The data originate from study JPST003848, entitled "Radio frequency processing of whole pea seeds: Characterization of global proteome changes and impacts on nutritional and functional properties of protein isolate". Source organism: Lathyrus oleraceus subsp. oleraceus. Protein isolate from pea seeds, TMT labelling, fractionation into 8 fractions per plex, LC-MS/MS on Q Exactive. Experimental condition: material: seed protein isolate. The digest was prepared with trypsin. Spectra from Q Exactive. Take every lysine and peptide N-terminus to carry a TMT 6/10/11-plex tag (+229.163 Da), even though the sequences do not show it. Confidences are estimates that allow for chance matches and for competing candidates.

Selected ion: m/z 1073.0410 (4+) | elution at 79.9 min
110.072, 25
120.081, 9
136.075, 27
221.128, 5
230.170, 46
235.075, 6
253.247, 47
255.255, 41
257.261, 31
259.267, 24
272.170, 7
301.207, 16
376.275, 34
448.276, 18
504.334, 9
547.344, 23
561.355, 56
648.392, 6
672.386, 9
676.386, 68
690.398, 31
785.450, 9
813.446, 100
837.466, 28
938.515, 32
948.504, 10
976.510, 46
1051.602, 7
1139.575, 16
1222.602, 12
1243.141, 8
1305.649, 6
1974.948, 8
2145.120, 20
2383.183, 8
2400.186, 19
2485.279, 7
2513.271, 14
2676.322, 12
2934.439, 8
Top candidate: AFVEHYYTTFDTNRPGLASLYQEASM[+15.9949]LTFEGQK
Confidence: 99%
Elemental formula: C189[13C]8H292N44[15N]2O59S | Calculated mass: 4288.1193 Da | Precursor mass error: +3.6 ppm | Intensity explained: 76% | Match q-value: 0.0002 | Organism: Pisum sativum | Measured neutral mass: 4288.135 Da
Peak labels:
110.07  immonium H
120.08  immonium F
136.08  immonium Y
230.17  tag ion
235.08  int. SM[+15.9949]
301.21  b1
376.28  y1
448.28  b2
504.33  y2
547.34  b3
561.36  y3
648.39  a4
672.39  y4-H2O
676.39  b4
690.40  y4
785.45  a5
813.45  b5
837.47  y5
938.52  y6
976.51  b6
1051.60  y7
1139.58  b7
1222.60  b8-H2O
1974.95  b14
2400.19  b19
2485.28  a20
2513.27  b20
2676.32  b21